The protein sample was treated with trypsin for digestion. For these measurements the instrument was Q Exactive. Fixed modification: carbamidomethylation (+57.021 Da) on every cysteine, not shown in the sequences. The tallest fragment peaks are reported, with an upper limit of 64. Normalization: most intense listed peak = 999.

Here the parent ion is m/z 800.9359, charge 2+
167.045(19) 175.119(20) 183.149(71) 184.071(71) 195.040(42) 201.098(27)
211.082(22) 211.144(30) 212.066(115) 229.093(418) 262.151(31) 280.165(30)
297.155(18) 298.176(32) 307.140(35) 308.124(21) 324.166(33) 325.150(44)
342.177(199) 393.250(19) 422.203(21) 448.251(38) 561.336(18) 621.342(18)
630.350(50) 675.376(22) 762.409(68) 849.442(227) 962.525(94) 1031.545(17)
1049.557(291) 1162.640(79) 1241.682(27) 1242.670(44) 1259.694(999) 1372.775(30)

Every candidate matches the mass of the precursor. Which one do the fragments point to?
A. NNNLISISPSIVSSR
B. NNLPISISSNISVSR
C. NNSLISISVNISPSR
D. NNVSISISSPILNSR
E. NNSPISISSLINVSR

B
Ion matches (b and y): 6 for A, 15 for B, 5 for C, 4 for D and 4 for E.

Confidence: 99%
Assignments: y1 175.119 | internal LP-CO 183.149 | a2 201.098 | b2-H2O 211.082 | internal LP 211.144 | b2-NH3 212.066 | b2 229.093 | y2 262.151 | internal PIS-H2O 280.165 | internal PIS 298.176 | b3-H2O 324.166 | b3-NH3 325.150 | b3 342.177 | b4-NH3 422.203 | y4 448.251 | y5 561.336 | y12^2 630.350 | y6 675.376 | y7 762.409 | y8 849.442 | y9 962.525 | y10-H2O 1031.545 | y10 1049.557 | y11 1162.640 | y12-H2O 1241.682 | y12-NH3 1242.670 | y12 1259.694 | y13 1372.775